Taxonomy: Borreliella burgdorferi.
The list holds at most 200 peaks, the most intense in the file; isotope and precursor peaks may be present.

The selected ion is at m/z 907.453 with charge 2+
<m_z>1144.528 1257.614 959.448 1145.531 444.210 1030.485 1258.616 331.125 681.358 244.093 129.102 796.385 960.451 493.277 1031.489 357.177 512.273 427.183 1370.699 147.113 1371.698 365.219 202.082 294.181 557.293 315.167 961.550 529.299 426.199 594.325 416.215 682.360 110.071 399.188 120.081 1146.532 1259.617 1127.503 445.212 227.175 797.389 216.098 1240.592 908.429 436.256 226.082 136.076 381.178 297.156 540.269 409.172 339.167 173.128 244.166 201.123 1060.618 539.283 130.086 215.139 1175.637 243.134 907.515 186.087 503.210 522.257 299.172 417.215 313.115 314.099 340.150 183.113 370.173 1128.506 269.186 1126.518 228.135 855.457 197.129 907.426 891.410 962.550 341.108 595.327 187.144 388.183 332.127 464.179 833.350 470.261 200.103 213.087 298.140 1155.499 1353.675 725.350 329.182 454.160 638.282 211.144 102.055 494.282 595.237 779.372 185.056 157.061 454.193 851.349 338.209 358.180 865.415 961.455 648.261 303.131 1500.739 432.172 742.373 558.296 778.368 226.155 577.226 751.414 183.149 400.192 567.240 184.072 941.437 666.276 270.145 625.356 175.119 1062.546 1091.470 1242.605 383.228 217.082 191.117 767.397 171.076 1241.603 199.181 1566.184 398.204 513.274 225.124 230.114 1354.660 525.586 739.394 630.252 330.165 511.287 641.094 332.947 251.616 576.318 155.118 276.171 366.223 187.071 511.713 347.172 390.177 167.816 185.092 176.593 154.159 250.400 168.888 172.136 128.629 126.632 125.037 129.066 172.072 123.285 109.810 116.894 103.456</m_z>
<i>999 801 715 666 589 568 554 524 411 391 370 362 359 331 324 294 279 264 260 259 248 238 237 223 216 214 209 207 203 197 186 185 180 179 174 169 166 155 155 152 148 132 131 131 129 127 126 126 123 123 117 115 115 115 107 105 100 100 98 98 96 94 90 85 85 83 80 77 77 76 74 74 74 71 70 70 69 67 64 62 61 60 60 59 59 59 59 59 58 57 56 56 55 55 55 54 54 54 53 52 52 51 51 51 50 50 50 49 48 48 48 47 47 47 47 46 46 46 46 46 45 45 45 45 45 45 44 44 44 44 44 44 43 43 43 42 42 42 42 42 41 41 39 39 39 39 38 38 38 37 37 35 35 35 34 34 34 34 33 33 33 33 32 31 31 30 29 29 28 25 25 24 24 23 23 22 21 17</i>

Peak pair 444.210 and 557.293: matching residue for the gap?
With a residue mass of 113.084, leucine or isoleucine (L/I) matches the gap of 113.083.

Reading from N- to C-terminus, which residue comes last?
That is lysine (K).

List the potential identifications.
LSNELLNAYN(+0.98)STGAAFK (99%)

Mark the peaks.
y11 (1144.528), y12 (1257.614), y9 (959.448), y11 M+1 (1145.531), b4 (444.210), y10 (1030.485), y12 M+1 (1258.616), int SNE (331.125), y7 (681.358), int NE (244.093), y1-H2O (129.102), y8 (796.385), y9 M+1 (960.451), y5 (493.277), y10 M+1 (1031.489), int NEL (357.177), b4-NH3 (427.183), y13 (1370.699), y1 (147.113), y13 M+1 (1371.698), y3 (365.219), int SN (202.082), y2 (294.181), b5 (557.293), b3 (315.167), a5 (529.299), b4-H2O (426.199), y6 (594.325), a4 (416.215), y7 M+1 (682.360), immonium F (120.081), y11 M+2 (1146.532), y12 M+2 (1259.617), y11-NH3 (1127.503), b4 M+1 (445.212), int LL (227.175), y8 M+1 (797.389), int NE-CO (216.098), y12-NH3 (1240.592), y4 (436.256), int NE-H2O (226.082), immonium Y (136.076), b3-H2O (297.156), b5-NH3 (540.269), int NEL-H2O (339.167), a2 (173.128), b2 (201.123), b5-H2O (539.283), y1-NH3 (130.086), int EL-CO (215.139), int EL (243.134), int NA (186.087), int LNA (299.172), a4 M+1 (417.215), int SNE-H2O (313.115), b2-H2O (183.113), y11-NH3 M+1 (1128.506), y11-H2O (1126.518), int LN (228.135), b8 (855.457), y6 M+1 (595.327), int SNE M+1 (332.127), int NAYN(+0.98) (464.179), int NELL (470.261), int GAA (200.103), b3-NH3 (298.140), y13-NH3 (1353.675), immonium E (102.055), y5 M+1 (494.282), int NEL M+1 (358.180), y9 M+2 (961.455), b5 M+1 (558.296), y8-H2O (778.368), int SN-H2O (184.072), y9-H2O (941.437), y12-NH3 M+2 (1242.605), b7-NH3 (767.397), y12-NH3 M+1 (1241.603), int LL-CO (199.181), int EL-H2O (225.124), int TGA (230.114), y13-NH3 M+1 (1354.660), y6-H2O (576.318), y2-H2O (276.171), y3 M+1 (366.223), int GAAF (347.172), int GA (129.066)

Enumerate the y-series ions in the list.
y1, y2, y3, y4, y5, y6, y7, y8, y9, y10, y11, y12 and y13.

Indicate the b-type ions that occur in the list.
b2, b3, b4, b5 and b8.

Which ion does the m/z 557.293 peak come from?
For m/z 557.293, the assignment is b5: the first 5 residues (LSNEL), charge 1+.